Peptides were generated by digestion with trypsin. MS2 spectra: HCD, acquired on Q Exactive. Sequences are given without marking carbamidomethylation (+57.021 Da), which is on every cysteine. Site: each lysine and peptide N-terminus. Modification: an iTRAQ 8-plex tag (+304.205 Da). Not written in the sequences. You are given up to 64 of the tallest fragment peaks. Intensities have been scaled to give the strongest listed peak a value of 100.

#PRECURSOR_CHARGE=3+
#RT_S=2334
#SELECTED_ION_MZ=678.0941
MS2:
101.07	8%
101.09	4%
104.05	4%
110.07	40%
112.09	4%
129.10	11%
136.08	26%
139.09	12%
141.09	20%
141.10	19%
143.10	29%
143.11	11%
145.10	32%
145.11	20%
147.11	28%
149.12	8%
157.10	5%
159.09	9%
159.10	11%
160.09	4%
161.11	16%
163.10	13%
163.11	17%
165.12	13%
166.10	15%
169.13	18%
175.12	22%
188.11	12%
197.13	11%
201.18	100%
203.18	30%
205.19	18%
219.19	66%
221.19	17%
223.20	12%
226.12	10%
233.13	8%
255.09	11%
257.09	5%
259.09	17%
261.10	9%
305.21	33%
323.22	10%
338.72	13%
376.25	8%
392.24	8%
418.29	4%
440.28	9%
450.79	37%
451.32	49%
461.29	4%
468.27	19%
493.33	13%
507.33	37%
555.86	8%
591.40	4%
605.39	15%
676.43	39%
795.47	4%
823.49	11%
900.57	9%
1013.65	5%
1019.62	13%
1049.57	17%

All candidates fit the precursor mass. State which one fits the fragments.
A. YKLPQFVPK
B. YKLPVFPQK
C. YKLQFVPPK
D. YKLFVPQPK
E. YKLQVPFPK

B, peptide YKLPVFPQK.

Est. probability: 0.99
Fragment ions:
451.32,y1
676.43,y3
507.33,b3^2
450.79,b2^2
305.21,cleaved tag
136.08,immonium Y
468.27,b1
605.39,b5^2
1019.62,y6
338.72,y3^2
823.49,y4
440.28,a1
900.57,b2
555.86,b4^2
101.07,immonium Q
1013.65,b3